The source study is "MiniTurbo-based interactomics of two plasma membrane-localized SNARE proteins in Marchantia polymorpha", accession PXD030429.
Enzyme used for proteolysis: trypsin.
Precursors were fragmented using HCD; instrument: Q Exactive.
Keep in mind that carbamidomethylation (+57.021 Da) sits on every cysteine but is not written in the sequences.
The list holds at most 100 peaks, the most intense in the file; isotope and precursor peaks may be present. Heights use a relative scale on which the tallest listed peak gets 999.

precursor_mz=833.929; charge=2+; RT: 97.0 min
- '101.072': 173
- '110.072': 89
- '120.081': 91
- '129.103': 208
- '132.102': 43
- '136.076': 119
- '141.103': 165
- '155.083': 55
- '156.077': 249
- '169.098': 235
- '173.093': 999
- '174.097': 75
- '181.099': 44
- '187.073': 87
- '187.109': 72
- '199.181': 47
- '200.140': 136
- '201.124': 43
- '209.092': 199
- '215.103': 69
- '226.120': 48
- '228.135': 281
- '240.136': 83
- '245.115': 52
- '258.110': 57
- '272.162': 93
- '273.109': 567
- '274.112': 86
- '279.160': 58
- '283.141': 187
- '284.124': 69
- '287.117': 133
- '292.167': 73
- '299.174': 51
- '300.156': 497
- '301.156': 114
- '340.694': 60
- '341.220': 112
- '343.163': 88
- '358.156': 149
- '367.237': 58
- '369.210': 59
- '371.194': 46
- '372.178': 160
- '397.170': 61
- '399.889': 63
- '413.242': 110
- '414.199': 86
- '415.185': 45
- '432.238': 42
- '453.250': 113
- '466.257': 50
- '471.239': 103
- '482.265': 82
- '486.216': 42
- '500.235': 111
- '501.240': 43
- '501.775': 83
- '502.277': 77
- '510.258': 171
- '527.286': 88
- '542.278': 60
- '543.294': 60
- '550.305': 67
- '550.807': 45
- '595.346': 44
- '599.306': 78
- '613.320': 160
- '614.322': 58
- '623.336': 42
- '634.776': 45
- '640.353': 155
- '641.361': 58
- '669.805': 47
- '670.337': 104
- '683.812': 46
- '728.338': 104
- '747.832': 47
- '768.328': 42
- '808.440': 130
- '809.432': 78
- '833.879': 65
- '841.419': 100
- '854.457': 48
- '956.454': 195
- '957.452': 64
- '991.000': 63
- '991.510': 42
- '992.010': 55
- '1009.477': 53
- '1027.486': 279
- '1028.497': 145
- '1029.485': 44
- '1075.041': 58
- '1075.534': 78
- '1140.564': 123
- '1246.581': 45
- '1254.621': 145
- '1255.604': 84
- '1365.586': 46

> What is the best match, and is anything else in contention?
ADLLNLADLDAALAMH, probability 99%

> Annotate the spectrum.
300.16 [b3], 1027.49 [y10], 156.08 [y1], 956.45 [y9], 510.26 [b5-NH3], 613.32 [y6], 358.16 [y3], 1254.62 [y12], 1028.50 [y10 13C], 287.12 [y2], 1140.56 [y11], 341.22 [int. LLN], 413.24 [b4], 728.34 [y7], 471.24 [y4], 841.42 [y8], 272.16 [a3], 110.07 [Imm-H], 527.29 [b5], 187.07 [b2], 414.20 [int. NLAD], 957.45 [y9 13C], 542.28 [y5], 614.32 [y6 13C], 258.11 [int. DAA], 1009.48 [y10-H2O], 299.17 [int. NLA], 371.19 [int. LDAA], 415.19 [int. ADLD], 623.34 [b6-NH3]

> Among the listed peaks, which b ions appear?
b2, b3, b4 and b5.